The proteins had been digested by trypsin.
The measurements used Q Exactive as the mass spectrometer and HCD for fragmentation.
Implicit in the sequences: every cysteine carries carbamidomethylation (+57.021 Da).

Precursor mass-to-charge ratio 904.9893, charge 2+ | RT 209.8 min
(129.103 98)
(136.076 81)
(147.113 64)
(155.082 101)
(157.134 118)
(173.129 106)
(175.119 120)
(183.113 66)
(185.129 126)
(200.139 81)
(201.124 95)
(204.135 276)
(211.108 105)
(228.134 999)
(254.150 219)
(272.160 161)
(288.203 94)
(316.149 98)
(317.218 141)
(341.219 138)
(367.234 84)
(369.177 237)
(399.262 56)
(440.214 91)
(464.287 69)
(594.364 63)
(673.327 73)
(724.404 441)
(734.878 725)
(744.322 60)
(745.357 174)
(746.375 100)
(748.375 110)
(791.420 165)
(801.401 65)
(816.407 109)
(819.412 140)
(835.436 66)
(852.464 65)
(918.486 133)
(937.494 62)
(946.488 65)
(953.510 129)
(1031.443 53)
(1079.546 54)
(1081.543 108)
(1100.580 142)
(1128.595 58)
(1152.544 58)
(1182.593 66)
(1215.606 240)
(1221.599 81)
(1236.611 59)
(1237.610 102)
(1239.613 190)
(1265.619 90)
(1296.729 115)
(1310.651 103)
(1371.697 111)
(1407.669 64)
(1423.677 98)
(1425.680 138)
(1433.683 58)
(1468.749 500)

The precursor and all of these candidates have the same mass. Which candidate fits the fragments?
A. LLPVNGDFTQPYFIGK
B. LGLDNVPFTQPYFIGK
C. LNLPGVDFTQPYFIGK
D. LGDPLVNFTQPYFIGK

Result: C, LNLPGVDFTQPYFIGK. For the b and y ions, the match counts are 11 for A, 9 for B, 16 for C and 9 for D.

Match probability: 90%
Annotation: 147.113 y1, 204.135 y2, 317.218 y3, 464.287 y4, 724.404 y6, 852.464 y7, 953.510 y8, 1100.580 y9, 1215.606 y10, 1371.697 y12, 1468.749 y13, 734.878 y13(2+), 791.420 y14(2+), 228.134 b2, 341.219 b3, 594.364 b6, 129.103 y1-H2O, 835.436 y7-NH3, 211.108 b2-NH3, 200.139 a2, 155.082 int. PG, 254.150 int. PGV, 367.234 int. LPGV, 369.177 int. PGVD, 136.076 immonium Y